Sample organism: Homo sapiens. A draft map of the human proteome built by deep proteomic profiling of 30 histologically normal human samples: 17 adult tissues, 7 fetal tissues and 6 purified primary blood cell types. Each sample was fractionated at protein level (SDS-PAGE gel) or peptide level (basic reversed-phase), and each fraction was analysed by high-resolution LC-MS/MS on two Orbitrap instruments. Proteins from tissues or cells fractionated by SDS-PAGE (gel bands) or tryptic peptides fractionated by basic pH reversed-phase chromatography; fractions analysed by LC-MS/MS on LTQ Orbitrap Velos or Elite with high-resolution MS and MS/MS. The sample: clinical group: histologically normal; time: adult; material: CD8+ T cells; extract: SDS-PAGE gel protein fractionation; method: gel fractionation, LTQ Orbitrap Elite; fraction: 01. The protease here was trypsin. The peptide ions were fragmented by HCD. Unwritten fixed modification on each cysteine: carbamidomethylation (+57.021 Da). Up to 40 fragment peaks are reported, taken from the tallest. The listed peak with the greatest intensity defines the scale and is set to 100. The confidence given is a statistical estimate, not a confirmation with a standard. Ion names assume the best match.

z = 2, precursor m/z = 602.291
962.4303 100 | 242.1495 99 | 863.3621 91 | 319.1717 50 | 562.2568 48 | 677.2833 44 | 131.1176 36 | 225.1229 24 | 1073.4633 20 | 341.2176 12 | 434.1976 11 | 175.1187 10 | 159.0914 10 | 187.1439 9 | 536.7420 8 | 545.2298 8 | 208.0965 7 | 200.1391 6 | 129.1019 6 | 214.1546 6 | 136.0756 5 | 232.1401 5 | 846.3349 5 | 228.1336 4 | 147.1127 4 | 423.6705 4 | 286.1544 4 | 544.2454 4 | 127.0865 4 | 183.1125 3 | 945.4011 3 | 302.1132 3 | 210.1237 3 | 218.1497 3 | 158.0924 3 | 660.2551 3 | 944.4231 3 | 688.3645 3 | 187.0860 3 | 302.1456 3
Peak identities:
158.0924  y1-NH3
159.0914  Imm-W
175.1187  y1
200.1391  int(QV-CO)
214.1546  a2
225.1229  b2-NH3
228.1336  int(QV)
232.1401  y2
242.1495  b2
286.1544  int(VW)
302.1132  int(WD)
302.1456  y3-NH3
319.1717  y3
341.2176  b3
423.6705  y7-NH3^2
434.1976  y4
536.7420  y9-H2O^2
544.2454  y5-H2O
545.2298  y5-NH3
562.2568  y5
660.2551  y6-NH3
677.2833  y6
846.3349  y7-NH3
863.3621  y7
944.4231  y8-H2O
945.4011  y8-NH3
962.4303  y8
1073.4633  y9-NH3
Leading candidate: LQVWDQDSGR
Reliability: secure, 99%
Protein: Perforin-1 (PRF1, P14222); Species: Homo sapiens; Precursor neutral mass: 1202.567 Da